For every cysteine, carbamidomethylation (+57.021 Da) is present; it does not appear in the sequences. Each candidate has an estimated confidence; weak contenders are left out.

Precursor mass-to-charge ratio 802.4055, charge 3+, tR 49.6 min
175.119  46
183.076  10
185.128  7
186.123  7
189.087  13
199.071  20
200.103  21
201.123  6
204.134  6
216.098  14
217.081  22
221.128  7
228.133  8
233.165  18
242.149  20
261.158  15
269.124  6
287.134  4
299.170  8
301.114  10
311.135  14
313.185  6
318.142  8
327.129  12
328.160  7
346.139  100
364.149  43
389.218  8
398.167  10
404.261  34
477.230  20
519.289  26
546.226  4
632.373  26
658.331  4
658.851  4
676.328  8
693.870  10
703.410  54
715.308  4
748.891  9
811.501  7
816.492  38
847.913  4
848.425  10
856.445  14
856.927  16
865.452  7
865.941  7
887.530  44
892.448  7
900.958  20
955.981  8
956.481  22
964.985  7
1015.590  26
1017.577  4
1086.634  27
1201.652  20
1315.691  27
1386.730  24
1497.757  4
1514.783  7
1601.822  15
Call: DTFLQAQSQANDAQALALDTKR (secure)
Monoisotopic mass: 2404.1983 Da | Precursor mass error: -1.5 ppm | Explained intensity: 86% | Taxon: Phaeodactylum tricornutum | Observed mass: 2404.195 Da | Residues whose order the peaks leave open: D1-T2, T20-K21
Fragment matches:
y1 175.119
int AL 185.128
a2 189.087
b2-H2O 199.071
int QA 200.103
int QS 216.098
b2 217.081
int FL-CO 233.165
int LQ 242.149
int FL 261.158
int AQS-H2O 269.124
int AQS 287.134
int AND 301.114
int LQA 313.185
int QAQ 328.160
b3-H2O 346.139
b3 364.149
int FLQ 389.218
y3 404.261
b4 477.230
y4 519.289
y5 632.373
b6 676.328
y13 2+ 693.870
y6 703.410
y14-H2O 2+ 748.891
y7 816.492
y16-H2O 2+ 856.445
y16-NH3 2+ 856.927
y16 2+ 865.452
y8 887.530
y17-NH3 2+ 892.448
y17 2+ 900.958
y18-H2O 2+ 955.981
y18-NH3 2+ 956.481
y18 2+ 964.985
y9 1015.590
y10 1086.634
y11 1201.652
y12 1315.691
y13 1386.730
y14-NH3 1497.757
y14 1514.783
y15 1601.822

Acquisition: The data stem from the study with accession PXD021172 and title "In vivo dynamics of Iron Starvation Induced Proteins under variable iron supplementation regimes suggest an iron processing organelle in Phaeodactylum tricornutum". Taxon: Phaeodactylum tricornutum. Sample details: material: cells. Proteins were subjected to digestion with trypsin. For these measurements the instrument was Q Exactive Plus.